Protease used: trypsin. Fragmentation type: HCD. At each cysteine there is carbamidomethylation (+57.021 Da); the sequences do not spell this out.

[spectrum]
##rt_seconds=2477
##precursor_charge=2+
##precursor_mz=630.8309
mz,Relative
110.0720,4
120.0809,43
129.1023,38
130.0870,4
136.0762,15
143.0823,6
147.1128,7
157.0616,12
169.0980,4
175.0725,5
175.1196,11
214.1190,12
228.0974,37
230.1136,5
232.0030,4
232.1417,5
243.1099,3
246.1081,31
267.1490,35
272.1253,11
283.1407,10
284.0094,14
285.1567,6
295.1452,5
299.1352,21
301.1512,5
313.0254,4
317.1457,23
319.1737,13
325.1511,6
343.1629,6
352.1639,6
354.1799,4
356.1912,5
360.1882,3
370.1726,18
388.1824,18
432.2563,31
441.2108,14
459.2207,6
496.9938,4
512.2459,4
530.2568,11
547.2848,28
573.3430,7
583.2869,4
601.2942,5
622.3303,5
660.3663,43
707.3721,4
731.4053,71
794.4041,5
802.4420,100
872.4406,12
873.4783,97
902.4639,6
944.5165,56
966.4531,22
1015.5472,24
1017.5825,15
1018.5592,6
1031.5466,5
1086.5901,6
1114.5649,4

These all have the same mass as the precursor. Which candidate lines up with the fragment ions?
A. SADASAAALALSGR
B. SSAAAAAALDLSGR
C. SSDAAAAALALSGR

Answer: B

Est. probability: 99%
Identified fragments: [(143.0823, "int. AA"), (157.0616, "b2-H2O"), (175.0725, "b2"), (175.1196, "y1"), (214.1190, "int. AAA"), (228.0974, "b3-H2O"), (230.1136, "int. SAA"), (232.1417, "y2"), (246.1081, "b3"), (285.1567, "int. AAAA"), (299.1352, "b4-H2O"), (301.1512, "int. SAAA"), (317.1457, "b4"), (319.1737, "y3"), (360.1882, "a5"), (370.1726, "b5-H2O"), (388.1824, "b5"), (432.2563, "y4"), (441.2108, "b6-H2O"), (459.2207, "b6"), (512.2459, "b7-H2O"), (530.2568, "b7"), (547.2848, "y5"), (583.2869, "b8-H2O"), (601.2942, "b8"), (660.3663, "y6"), (731.4053, "y7"), (802.4420, "y8"), (873.4783, "y9"), (944.5165, "y10"), (1015.5472, "y11"), (1086.5901, "y12")]